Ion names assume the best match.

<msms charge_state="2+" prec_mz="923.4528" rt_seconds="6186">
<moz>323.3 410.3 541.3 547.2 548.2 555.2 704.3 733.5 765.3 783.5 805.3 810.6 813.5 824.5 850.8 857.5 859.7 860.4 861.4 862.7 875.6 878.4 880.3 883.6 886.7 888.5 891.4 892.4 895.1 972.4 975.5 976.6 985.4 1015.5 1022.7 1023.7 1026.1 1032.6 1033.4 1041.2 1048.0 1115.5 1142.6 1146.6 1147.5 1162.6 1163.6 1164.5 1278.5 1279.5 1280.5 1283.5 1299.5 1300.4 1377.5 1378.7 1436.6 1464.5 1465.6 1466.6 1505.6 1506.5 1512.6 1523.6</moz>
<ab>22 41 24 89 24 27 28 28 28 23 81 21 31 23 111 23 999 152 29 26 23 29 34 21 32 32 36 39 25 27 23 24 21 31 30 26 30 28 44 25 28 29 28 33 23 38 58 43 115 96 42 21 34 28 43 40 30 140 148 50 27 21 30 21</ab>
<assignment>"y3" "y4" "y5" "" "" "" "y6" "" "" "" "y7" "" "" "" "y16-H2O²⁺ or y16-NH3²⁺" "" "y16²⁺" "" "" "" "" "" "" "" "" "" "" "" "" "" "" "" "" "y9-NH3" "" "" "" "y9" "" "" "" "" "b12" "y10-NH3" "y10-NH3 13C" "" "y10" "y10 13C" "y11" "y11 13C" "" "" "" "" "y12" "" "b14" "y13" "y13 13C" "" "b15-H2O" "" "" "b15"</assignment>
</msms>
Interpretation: GAPGVSVDMNITYMSPAK(+8.01)
Estimated confidence: secure
Molecular formula: C73[13C]6H128N18[15N]2O26S2
Calculated mass: 1844.8892 Da
Error: +1.0 ppm
Matched intensity: 61%
Bonds covered: 11 of 17
Precursor neutral mass: 1844.891 Da
Stretches of unproven order: G1-A2, P3-V5, N10-I11, P16-K18

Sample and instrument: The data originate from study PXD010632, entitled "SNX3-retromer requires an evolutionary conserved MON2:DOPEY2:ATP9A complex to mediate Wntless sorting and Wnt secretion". Sample species: Homo sapiens. SILAC-labelled (light/medium/heavy) RPE-1 cells lysed in NP40 buffer; GFP nanotrap immunoisolation; pooled beads eluted in LDS buffer; SDS-PAGE separation; LC-MS/MS on LTQ Orbitrap Velos. Experimental condition: strain: RPE-1; material: cell lysate; extract: GFP nanotrap immunoprecipitation; silac channels: GFP (light), GFP-SNX3 (medium), GFP-SNX12 (heavy). Peptides were generated by digestion with trypsin. Instrument used: LTQ Orbitrap Velos. Fragmentation used: CID. Fragment tolerance: 0.5 m/z.